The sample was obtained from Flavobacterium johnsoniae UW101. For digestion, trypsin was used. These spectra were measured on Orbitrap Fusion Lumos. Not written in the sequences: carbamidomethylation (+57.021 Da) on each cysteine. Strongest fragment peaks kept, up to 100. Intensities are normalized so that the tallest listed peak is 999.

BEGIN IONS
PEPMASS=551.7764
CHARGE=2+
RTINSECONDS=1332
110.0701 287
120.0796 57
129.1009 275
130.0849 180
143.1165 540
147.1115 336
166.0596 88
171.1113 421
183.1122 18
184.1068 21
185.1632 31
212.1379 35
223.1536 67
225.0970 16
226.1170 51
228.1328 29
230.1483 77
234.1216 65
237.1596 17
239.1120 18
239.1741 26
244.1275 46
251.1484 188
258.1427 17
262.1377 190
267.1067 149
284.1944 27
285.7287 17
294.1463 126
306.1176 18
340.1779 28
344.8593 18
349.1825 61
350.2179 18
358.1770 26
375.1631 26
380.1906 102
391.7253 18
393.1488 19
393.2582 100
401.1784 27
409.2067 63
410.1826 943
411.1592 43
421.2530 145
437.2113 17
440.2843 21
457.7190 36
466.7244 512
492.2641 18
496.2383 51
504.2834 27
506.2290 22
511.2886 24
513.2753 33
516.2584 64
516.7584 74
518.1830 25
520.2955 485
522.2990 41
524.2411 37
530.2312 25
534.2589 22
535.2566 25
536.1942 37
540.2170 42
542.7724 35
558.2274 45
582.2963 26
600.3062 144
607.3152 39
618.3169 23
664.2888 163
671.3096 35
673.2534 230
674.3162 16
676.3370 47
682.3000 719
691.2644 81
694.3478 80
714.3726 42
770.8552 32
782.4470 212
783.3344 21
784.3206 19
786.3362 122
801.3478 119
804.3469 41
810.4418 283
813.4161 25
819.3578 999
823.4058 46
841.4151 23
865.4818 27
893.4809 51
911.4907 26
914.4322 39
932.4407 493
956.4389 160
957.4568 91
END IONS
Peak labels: 110.0701 [imm(H)], 120.0796 [imm(F)], 129.1009 [y1-H2O], 130.0849 [y1-NH3], 143.1165 [a2], 147.1115 [y1], 171.1113 [b2], 223.1536 [int IH-CO], 239.1120 [int HE-CO], 244.1275 [y2-H2O], 251.1484 [int IH], 262.1377 [y2], 267.1067 [int HE], 284.1944 [b3], 350.2179 [int VIH], 380.1906 [int IHE], 393.2582 [a4], 401.1784 [y7-H2O++], 409.2067 [y3], 410.1826 [y7++], 411.1592 [int HEGS], 421.2530 [b4], 437.2113 [int IHEG], 457.7190 [y8-H2O++], 466.7244 [y8++], 496.2383 [y4], 516.2584 [y9++], 516.7584 [y9++ 13C], 542.7724 [precursor-H2O++], 607.3152 [b6], 664.2888 [y6-H2O], 676.3370 [b7-H2O], 682.3000 [y6], 694.3478 [b7], 801.3478 [y7-H2O], 813.4161 [a8], 819.3578 [y7], 823.4058 [b8-H2O], 841.4151 [b8], 914.4322 [y8-H2O], 932.4407 [y8], 956.4389 [b9]
Peptide candidates:
* AVIHEGSFDK: very strong
Modified residues: none
Molecular formula: C49H75N13O16
Monoisotopic mass: 1101.5455 Da
Precursor error: -6.5 ppm
Share of listed intensity explained: 71%
Bonds covered: 8 of 9
Protein: L-glutamate gamma-semialdehyde dehydrogenase (Fjoh_1753, A5FJ30)
Position in protein: 368-377
Observed mass: 1101.538 Da
Specificity: one end was not made by the enzyme
Residues whose order the peaks leave open: E5-G6